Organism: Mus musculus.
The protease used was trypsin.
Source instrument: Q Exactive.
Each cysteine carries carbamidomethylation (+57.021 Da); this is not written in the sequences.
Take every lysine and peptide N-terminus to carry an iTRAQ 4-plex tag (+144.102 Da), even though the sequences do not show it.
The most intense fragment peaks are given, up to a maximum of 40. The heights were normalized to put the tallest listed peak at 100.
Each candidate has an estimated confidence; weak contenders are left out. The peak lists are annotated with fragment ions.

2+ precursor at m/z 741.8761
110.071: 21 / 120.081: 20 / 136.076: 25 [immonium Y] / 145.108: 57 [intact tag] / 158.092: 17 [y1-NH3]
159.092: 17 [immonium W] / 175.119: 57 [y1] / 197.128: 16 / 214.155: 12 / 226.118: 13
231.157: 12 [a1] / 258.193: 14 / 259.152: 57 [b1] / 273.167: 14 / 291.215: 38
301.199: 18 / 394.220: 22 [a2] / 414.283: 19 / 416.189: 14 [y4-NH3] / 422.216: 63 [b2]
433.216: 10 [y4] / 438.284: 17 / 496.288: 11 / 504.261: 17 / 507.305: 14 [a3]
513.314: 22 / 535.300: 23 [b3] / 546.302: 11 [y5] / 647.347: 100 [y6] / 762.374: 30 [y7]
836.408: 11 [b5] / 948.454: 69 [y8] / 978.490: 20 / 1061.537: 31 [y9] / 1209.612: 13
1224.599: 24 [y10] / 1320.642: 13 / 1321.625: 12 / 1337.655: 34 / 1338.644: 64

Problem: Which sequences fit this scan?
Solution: NYIWN(+0.98)TLNSGR
Est. probability: 99%
Alternative assignments: none

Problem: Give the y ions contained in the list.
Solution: y1, y4, y5, y6, y7, y8, y9 and y10.